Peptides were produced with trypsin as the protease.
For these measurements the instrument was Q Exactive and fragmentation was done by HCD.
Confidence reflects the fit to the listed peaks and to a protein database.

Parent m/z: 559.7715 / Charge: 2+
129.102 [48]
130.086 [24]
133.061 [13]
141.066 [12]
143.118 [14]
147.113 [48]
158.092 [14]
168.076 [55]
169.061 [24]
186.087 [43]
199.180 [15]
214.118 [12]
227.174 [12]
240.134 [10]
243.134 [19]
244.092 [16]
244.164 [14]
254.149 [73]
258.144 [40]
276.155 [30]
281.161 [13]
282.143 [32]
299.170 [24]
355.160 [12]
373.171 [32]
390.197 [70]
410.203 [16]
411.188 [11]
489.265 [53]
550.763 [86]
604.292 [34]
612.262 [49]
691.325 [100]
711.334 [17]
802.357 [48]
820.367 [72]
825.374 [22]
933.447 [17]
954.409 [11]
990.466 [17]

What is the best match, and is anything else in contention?
  QGIESDVNEK, high, 99%

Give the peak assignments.
129.102 is y1-H2O | 130.086 is y1-NH3 | 147.113 is y1 | 158.092 is a2 | 168.076 is b2-H2O | 169.061 is b2-NH3 | 186.087 is b2 | 214.118 is int(VN) | 243.134 is int(IE) | 244.092 is int(NE) | 258.144 is y2-H2O | 276.155 is y2 | 281.161 is b3-H2O | 282.143 is b3-NH3 | 299.170 is b3 | 373.171 is y3-NH3 | 390.197 is y3 | 410.203 is b4-H2O | 411.188 is b4-NH3 | 489.265 is y4 | 550.763 is parent-H2O++ | 604.292 is y5 | 612.262 is b6-H2O | 691.325 is y6 | 711.334 is b7-H2O | 802.357 is y7-H2O | 820.367 is y7 | 825.374 is b8-H2O | 933.447 is y8 | 954.409 is b9-H2O | 990.466 is y9

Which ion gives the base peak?
Ion y6 is the peak at m/z 691.325: the last 6 residues (SDVNEK), charge 1+.